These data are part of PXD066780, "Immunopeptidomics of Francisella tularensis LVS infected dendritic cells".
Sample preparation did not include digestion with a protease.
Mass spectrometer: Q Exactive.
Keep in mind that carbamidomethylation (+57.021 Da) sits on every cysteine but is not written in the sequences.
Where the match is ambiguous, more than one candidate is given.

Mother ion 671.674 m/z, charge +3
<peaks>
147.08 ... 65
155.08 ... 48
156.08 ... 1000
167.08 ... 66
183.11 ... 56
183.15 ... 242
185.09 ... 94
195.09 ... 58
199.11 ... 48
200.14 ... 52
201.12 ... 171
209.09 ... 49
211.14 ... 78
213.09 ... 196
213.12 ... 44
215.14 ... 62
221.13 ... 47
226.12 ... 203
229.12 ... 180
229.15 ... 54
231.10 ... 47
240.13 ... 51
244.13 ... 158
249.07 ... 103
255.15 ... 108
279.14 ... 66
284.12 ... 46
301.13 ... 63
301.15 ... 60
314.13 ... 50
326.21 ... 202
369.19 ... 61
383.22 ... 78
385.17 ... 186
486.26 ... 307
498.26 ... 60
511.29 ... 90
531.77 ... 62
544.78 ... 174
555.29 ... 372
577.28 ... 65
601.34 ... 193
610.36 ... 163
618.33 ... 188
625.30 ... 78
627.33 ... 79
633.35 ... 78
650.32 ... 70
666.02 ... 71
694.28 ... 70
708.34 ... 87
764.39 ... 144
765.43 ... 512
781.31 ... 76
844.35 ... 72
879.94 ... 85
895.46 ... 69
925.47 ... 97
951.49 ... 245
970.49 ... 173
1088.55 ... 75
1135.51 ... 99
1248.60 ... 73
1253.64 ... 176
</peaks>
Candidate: LDKEIYYHGEPISVNVH - near certain
Mods: none; Molecular formula: C92H137N23O28; Monoisotopic mass: 2012.0003 Da; Share of listed intensity explained: 61%; Bond coverage: 9 of 16; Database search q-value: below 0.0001; Observed mass: 2012.000 Da
Peak identities: 156.08 is y1; 183.15 is PI-CO internal; 195.09 is HG internal; 201.12 is a2; 211.14 is PI internal; 226.12 is y4-NH3²⁺; 229.12 is b2; 244.13 is DK internal; 255.15 is y2; 284.12 is GEP internal; 301.13 is YH internal; 301.15 is SVN internal; 369.19 is y3; 383.22 is y7²⁺; 486.26 is b4; 511.29 is PISVN internal; 531.77 is b8²⁺; 544.78 is y10²⁺; 555.29 is y5; 577.28 is IYYH internal; 610.36 is PISVNV internal; 764.39 is y13²⁺; 765.43 is y7; 879.94 is b15²⁺; 925.47 is b7; 951.49 is y9; 1088.55 is y10; 1248.60 is b10